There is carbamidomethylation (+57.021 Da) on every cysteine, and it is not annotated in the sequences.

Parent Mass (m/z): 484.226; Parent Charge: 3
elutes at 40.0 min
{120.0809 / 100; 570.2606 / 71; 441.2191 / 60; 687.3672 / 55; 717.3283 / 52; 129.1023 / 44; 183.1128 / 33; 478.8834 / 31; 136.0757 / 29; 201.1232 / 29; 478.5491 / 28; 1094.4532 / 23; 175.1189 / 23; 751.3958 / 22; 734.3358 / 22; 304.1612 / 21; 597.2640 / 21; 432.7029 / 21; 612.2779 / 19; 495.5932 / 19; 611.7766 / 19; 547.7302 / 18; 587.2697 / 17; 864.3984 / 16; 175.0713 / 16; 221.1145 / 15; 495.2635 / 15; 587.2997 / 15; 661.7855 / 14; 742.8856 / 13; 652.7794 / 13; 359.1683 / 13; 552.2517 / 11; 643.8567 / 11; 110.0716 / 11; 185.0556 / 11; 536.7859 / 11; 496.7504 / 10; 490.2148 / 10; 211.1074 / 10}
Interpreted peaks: 175.12 y1; 304.16 y2; 441.22 y3; 221.11 y3²⁺; 570.26 y4; 717.33 y5; 359.17 y5²⁺; 864.40 y6; 432.70 y6²⁺; 490.21 y7²⁺; 1094.45 y8; 547.73 y8²⁺; 597.26 y9²⁺; 661.79 y10²⁺; 587.27 b5; 734.34 b6; 552.25 y4-H2O; 652.78 y10-H2O²⁺; 478.55 precursor-NH3³⁺; 110.07 imm H; 120.08 imm F; 478.88 precursor-NH3³⁺+i
Ranking:
  KEVDDFFEHER (prob. 99%)
Modifications: none; Formula: C64H91N17O22; Share of listed intensity explained: 62%; Cleavages seen: 10 of 10; Source protein: Sorting nexin-32 (SNX32, Q86XE0); Location: 201-211; Species: Homo sapiens; Measured neutral mass: 1449.656 Da; Order taken from the database: none

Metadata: The biological material was derived from Homo sapiens. Fragmentation mode: HCD.